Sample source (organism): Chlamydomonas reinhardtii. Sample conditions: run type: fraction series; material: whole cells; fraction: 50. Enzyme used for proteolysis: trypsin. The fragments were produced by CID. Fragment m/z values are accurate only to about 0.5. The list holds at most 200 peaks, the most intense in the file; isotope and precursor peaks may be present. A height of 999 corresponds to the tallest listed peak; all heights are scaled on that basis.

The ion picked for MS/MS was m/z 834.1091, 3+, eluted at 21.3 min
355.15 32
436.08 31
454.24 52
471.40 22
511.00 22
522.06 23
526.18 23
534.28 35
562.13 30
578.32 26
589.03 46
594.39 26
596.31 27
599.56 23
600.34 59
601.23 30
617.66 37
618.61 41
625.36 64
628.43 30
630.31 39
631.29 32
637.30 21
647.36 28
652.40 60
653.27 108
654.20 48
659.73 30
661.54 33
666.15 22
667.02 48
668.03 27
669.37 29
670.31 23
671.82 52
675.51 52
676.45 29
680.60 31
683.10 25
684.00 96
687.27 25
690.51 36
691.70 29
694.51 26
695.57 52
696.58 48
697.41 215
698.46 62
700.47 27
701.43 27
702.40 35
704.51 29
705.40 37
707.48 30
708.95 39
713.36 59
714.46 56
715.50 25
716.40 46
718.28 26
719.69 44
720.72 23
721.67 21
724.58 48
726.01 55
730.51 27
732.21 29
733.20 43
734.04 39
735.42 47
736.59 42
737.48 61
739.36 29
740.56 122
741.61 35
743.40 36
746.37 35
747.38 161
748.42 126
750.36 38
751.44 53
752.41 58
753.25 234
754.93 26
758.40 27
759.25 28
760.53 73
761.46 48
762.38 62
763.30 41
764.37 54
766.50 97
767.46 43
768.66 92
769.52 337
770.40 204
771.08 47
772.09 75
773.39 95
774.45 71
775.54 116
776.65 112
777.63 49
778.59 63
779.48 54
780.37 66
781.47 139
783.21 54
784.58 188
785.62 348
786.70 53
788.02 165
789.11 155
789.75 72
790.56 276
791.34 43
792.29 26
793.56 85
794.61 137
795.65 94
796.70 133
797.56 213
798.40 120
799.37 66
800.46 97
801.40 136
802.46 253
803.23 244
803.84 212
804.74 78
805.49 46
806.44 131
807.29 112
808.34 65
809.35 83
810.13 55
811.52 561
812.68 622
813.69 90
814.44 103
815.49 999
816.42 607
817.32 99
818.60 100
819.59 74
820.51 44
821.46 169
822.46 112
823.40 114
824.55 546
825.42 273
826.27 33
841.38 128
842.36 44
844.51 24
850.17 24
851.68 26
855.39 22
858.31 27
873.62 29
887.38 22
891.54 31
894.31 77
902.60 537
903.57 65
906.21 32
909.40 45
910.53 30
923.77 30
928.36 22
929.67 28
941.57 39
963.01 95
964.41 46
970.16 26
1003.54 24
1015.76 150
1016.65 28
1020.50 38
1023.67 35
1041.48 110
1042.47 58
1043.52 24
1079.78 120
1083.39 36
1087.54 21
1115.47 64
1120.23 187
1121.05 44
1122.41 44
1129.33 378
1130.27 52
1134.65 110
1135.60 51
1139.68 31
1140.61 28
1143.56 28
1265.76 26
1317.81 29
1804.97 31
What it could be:
1. TRGVGELKPGENQPQPDPEKVPK	99%
Mods: none
Chemical formula: C108H178N32O36
Bond coverage: 10 of 22
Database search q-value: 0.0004
From protein: Uncharacterized protein (CHLRE_06g259850v5, A8HXM1)
Position in protein: 66-88
Taxon: Chlamydomonas reinhardtii
Measured neutral mass: 2499.305 Da
Order not shown by the fragments: R2-L7, P9-Q13, P14-Q15, P18-K20
Peak identities: [(684.00, "b13(2+)"), (697.41, "y6"), (698.46, "y6 iso1"), (713.36, "b7"), (753.25, "y13(2+) or b21(3+)"), (785.62, "b22(3+)"), (796.70, "b15(2+)"), (800.46, "y22(3+)"), (812.68, "y7"), (813.69, "y7 iso1"), (821.46, "y15-H2O(2+)"), (823.40, "b8-H2O"), (824.55, "b8-NH3"), (825.42, "b8-NH3 iso1"), (841.38, "b8"), (842.36, "b8 iso1"), (902.60, "b17(2+)"), (1015.76, "y18(2+) or b19(2+)"), (1079.78, "b20(2+)"), (1120.23, "b21-H2O(2+)"), (1129.33, "b21(2+)"), (1134.65, "y10"), (1135.60, "y10 iso1")]